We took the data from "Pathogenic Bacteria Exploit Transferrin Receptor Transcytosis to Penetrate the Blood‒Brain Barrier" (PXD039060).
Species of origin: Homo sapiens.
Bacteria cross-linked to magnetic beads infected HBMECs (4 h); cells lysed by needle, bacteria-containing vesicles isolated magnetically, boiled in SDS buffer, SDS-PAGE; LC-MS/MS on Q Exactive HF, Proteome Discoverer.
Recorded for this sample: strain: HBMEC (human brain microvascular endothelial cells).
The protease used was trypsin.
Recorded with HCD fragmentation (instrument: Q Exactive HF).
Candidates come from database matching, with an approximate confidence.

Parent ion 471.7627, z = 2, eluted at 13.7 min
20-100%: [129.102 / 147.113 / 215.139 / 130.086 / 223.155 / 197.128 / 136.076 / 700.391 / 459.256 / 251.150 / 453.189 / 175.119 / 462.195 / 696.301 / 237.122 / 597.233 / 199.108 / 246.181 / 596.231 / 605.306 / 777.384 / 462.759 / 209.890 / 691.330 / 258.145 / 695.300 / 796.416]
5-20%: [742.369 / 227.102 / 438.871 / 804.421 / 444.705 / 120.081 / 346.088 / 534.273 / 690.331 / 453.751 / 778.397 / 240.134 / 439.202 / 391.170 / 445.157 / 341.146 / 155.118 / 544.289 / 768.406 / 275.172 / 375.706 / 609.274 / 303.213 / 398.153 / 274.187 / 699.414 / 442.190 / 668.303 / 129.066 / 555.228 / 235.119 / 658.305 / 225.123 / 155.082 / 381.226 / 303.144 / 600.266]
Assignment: EIYRPHK
Assignment confidence: 75%
Competing matches: other, probability 25%
Peak labels:
mz,ion
129.102,y(1)-H2O
130.086,y(1)-NH3
136.076,imm(Y)
147.113,y(1)
215.139,a(2)
225.123,b(2)-H2O
381.226,y(3)
462.759,parent-H2O++
544.289,b(4)-H2O
700.391,y(5)
778.397,b(6)-H2O
796.416,b(6)